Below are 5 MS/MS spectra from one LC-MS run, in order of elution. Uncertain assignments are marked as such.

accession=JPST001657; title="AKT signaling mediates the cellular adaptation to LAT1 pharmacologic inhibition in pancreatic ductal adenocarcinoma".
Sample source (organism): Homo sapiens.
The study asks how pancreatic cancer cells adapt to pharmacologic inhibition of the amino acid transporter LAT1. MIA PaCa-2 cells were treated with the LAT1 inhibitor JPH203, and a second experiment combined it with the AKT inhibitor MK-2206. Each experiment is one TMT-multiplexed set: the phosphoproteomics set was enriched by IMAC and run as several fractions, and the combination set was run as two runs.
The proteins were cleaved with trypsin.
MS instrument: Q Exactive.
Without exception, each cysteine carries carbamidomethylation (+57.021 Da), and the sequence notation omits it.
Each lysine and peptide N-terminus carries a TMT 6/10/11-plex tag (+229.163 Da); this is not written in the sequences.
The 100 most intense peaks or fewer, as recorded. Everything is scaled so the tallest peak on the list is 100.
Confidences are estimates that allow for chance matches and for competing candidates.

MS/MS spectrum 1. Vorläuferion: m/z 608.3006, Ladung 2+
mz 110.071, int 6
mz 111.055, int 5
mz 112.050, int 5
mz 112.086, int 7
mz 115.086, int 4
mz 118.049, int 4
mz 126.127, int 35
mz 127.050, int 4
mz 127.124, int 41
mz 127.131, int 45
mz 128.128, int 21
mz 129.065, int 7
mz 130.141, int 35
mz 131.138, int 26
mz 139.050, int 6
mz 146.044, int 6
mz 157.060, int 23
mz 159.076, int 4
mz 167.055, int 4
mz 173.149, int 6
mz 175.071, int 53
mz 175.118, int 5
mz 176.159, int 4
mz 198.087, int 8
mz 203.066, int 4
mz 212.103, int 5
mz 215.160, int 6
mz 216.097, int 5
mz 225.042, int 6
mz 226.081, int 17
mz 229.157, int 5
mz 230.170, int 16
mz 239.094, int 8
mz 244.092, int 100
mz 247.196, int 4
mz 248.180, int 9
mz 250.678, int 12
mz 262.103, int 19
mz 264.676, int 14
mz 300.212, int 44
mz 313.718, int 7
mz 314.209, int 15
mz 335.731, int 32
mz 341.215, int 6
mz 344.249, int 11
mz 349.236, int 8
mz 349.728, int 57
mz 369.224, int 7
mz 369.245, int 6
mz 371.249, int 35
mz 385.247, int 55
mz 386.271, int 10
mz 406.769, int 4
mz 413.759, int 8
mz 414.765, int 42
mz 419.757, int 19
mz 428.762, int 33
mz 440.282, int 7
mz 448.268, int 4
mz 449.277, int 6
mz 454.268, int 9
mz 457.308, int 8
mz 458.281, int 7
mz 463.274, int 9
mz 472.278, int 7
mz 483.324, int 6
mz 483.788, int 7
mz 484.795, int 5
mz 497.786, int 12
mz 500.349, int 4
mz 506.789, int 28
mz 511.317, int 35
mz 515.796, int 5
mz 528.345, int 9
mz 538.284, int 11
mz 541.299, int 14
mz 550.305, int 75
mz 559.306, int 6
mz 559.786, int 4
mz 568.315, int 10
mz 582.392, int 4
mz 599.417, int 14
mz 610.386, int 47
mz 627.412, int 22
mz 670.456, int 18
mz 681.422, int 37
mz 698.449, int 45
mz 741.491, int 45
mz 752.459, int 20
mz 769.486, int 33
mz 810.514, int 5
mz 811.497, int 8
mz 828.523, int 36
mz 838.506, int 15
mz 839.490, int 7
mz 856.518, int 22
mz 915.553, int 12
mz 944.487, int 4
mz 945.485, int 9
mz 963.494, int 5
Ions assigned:
mz,ion
386.271,b1 +R
457.308,b2 +A
528.345,b3 +A
627.412,b4 +V
698.449,b5 +A
349.728,b5^2
769.486,b6 +A
385.247,b6^2
856.518,b7 +S
428.762,b7^2
472.278,b8^2 +S
175.071,y2-H3PO4
262.103,y3-H3PO4
440.282,b2-NH3
511.317,b3-NH3
610.386,b4-NH3
681.422,b5-NH3
341.215,b5-NH3^2
752.459,b6-NH3
838.506,b7-H2O
839.490,b7-NH3
419.757,b7-H2O^2
463.274,b8-H2O^2
506.789,b9-H3PO4^2
500.349,a3
599.417,a4
670.456,a5
741.491,a6
828.523,a7
559.306,parent-H3PO4^2
159.076,internal AS
112.086,imm. R-NH3
230.170,whole tag
126.127,reporter
127.124,reporter
127.131,reporter
128.128,reporter
130.141,reporter
131.138,reporter
Putative IDs:
1) RAAVAASSS(ph)S (0.99)
Modified residues: phosphorylation on S9
Bond coverage: 8 of 9
Neutral mass: 1214.587 Da

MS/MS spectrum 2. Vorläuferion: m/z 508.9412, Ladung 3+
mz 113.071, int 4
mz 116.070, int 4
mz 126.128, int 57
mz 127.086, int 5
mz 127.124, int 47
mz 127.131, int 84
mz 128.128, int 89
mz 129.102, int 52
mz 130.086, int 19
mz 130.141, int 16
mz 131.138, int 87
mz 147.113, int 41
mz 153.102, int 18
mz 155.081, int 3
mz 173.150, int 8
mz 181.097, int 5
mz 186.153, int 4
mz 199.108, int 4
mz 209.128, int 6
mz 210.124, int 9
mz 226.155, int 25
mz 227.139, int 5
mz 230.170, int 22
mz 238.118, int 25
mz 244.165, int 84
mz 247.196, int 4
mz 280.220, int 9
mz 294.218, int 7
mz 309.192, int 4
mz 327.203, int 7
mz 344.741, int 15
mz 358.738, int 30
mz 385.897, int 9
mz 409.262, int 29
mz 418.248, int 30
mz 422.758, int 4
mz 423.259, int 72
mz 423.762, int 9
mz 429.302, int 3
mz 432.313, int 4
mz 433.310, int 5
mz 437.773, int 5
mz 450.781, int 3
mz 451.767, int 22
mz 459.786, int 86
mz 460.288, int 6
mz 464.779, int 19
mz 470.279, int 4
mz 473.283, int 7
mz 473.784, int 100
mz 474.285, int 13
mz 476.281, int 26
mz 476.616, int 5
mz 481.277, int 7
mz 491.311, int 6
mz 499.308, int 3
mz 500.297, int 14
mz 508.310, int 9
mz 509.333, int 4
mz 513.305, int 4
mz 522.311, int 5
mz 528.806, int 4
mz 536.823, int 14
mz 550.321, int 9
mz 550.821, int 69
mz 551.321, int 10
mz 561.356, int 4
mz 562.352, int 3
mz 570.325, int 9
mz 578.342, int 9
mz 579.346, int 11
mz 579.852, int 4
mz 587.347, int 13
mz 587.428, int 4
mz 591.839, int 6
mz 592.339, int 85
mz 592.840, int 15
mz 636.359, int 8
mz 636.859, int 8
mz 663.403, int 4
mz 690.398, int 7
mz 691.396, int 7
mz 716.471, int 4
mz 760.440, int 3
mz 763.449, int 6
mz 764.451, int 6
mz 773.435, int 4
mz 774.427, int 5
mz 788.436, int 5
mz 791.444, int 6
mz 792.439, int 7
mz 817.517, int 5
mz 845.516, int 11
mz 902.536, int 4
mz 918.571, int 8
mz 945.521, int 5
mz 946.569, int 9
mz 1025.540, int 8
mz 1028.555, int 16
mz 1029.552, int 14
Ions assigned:
mz,ion
181.097,y3^2 +ADR
587.428,b1 +K
294.218,b1^2
716.471,b2 +E
358.738,b2^2
817.517,b3 +T
409.262,b3^2
500.297,b5-H2O^2
230.170,whole tag
126.128,reporter
127.124,reporter
127.131,reporter
128.128,reporter
130.141,reporter
131.138,reporter
Putative IDs:
1) KETAEM(ox)ADR (0.70)
2) KETEAM(ox)ADR (0.10)
The peaks leave doubt about the order of one residue pair.
Neutral mass: 1523.802 Da

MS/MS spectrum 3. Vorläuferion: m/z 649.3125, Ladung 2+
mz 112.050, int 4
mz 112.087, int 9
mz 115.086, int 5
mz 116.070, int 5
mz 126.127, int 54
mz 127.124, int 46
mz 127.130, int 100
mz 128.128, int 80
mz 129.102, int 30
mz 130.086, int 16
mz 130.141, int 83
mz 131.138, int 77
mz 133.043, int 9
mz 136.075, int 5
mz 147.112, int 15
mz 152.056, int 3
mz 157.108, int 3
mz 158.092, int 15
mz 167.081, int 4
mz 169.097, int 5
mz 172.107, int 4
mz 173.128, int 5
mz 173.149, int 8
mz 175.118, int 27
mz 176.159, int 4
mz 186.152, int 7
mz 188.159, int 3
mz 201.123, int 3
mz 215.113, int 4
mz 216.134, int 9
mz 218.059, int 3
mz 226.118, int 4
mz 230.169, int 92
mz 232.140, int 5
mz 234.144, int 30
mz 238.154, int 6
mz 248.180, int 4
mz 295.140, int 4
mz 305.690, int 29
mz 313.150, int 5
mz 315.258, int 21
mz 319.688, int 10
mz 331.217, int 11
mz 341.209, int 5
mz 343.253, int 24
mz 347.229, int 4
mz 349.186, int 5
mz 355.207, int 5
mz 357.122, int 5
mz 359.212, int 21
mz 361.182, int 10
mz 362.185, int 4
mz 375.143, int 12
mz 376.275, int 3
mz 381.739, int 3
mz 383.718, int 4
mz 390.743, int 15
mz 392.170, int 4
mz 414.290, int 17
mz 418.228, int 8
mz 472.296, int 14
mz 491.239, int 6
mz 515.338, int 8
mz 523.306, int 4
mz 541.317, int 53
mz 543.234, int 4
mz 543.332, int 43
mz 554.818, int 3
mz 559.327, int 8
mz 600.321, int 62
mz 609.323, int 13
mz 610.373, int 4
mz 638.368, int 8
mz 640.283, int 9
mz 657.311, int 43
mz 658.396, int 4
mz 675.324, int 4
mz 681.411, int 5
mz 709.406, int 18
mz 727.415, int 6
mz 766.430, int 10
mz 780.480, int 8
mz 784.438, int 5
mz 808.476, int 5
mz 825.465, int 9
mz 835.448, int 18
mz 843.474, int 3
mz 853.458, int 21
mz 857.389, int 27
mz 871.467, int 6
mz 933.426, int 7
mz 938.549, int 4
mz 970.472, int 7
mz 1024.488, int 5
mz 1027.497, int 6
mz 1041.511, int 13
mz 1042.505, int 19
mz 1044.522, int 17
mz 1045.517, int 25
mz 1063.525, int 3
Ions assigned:
mz,ion
175.118,y1 +R
232.140,y2 +G
392.170,y3 +C
491.239,y4 +V
343.253,b1 +I
414.290,b2 +A
543.332,b3 +E
157.108,y1-H2O
158.092,y1-NH3
215.113,y2-NH3
375.143,y3-NH3
657.311,y6-H3PO4
857.389,y8-H3PO4
709.406,b5-H3PO4
808.476,b6-H3PO4
315.258,a1
515.338,a3
600.321,parent-H3PO4^2
112.087,imm. R-NH3
133.043,imm. C(cam)
230.169,whole tag
126.127,reporter
127.124,reporter
127.130,reporter
128.128,reporter
130.141,reporter
131.138,reporter
Putative IDs:
1) IAEPS(ph)VCGR (0.99)
Modified residues: phosphorylation on S5
Bond coverage: 7 of 8
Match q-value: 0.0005
Neutral mass: 1296.610 Da

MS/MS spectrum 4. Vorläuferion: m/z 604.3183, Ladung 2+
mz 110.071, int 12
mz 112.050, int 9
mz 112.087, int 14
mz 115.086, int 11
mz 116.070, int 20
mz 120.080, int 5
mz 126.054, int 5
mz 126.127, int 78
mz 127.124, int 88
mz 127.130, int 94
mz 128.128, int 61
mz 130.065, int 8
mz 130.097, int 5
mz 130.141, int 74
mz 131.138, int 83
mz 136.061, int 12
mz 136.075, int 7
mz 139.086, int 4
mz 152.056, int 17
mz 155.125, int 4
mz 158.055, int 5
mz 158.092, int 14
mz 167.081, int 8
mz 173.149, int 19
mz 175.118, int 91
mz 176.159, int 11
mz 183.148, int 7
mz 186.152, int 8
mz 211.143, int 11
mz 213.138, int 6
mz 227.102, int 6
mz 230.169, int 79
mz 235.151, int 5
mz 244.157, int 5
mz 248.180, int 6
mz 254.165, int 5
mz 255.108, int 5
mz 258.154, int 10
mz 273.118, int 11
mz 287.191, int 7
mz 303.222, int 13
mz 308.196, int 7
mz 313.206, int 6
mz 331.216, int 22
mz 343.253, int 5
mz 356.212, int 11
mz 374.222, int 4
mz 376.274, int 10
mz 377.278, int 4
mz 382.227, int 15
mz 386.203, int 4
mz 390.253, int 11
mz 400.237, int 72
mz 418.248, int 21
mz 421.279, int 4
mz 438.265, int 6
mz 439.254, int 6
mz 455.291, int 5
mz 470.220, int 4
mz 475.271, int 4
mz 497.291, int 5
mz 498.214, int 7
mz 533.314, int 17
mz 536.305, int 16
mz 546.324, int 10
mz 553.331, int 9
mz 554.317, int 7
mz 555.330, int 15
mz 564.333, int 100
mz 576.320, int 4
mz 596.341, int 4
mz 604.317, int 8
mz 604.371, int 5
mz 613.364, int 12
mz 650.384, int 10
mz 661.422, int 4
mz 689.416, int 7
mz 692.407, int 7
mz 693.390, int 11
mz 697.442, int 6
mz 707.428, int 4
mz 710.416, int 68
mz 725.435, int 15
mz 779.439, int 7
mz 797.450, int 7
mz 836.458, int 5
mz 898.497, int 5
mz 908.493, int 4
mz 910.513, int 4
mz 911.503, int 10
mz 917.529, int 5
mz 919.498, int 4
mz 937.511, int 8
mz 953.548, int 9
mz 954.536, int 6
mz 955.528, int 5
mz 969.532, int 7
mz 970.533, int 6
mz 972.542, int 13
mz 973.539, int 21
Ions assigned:
mz,ion
175.118,y1 +R
613.364,y5
710.416,y6 +P
331.216,b1 +T
498.214,b2 +S(ph)
158.092,y1-NH3
273.118,y2-NH3
386.203,y3-NH3
596.341,y5-NH3
692.407,y6-H2O
693.390,y6-NH3
779.439,y7-H3PO4
400.237,b2-H3PO4
497.291,b3-H3PO4
707.428,b5-H3PO4
303.222,a1
470.220,a2
555.330,parent-H3PO4^2
604.317,parent^2
308.196,internal PPL
421.279,internal PPLL
439.254,internal PLLD
536.305,internal PPLLD
112.087,imm. R-NH3
230.169,whole tag
126.127,reporter
127.124,reporter
127.130,reporter
128.128,reporter
130.141,reporter
131.138,reporter
Putative IDs:
1) TS(ph)PPLLDR (0.95)
Modified residues: phosphorylation on S2
Bond coverage: 4 of 7
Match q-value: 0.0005
Neutral mass: 1206.622 Da

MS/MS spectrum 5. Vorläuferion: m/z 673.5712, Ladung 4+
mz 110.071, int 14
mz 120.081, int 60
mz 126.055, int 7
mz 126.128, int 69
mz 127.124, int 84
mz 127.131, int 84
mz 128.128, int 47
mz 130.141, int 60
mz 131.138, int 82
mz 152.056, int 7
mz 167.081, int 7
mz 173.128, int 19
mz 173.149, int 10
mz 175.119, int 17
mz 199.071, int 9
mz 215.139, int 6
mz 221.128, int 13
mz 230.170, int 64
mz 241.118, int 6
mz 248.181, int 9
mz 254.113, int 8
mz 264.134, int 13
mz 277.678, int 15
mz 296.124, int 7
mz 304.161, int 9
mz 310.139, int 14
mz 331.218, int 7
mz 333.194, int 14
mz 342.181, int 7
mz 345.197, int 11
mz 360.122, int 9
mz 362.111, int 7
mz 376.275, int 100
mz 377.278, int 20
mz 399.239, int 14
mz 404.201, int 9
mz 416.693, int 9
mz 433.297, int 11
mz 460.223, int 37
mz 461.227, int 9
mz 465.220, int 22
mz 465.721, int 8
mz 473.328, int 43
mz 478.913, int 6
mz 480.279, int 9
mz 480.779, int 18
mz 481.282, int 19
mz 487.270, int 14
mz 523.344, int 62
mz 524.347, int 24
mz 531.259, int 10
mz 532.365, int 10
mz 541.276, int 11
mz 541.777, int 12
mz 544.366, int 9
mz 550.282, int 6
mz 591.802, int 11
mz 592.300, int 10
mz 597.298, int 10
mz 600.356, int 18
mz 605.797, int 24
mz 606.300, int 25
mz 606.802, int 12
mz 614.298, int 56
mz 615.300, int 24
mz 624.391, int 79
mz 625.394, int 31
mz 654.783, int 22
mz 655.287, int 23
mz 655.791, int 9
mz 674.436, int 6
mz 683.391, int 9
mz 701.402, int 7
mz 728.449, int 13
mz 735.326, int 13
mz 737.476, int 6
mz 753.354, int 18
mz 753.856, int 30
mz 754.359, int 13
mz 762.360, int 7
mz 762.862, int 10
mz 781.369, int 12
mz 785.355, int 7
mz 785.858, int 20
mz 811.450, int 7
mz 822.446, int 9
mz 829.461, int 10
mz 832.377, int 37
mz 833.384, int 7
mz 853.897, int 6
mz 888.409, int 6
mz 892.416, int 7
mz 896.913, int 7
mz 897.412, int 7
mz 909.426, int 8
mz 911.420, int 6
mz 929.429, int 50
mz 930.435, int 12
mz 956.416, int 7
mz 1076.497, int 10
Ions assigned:
mz,ion
376.275,y1 +K
523.344,y2 +F
624.391,y3 +T
737.476,y4 +I
345.197,b1 +D
460.223,b2 +D
531.259,b3 +A
654.783,b9^2
614.298,b4-H3PO4
541.276,b8-H3PO4^2
605.797,b9-H3PO4^2
785.355,b12-H3PO4^2
360.122,internal PM(ox)D
597.298,internal PVRDE
120.081,imm. F
230.170,whole tag
126.128,reporter
127.124,reporter
127.131,reporter
128.128,reporter
130.141,reporter
131.138,reporter
377.278,y1 iso1
461.227,b2 iso1
524.347,y2 iso1
541.777,b8-H3PO4^2 iso1
606.300,b9-H3PO4^2 iso1
606.802,b9-H3PO4^2 iso2
615.300,b4-H3PO4 iso1
625.394,y3 iso1
655.287,b9^2 iso1
655.791,b9^2 iso2
Putative IDs:
1) DDAT(ph)PVRDEPM(ox)DAESITFK (0.99)
Modified residues: phosphorylation on T4 and oxidation on M11
Bond coverage: 8 of 18
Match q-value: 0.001
Neutral mass: 2690.256 Da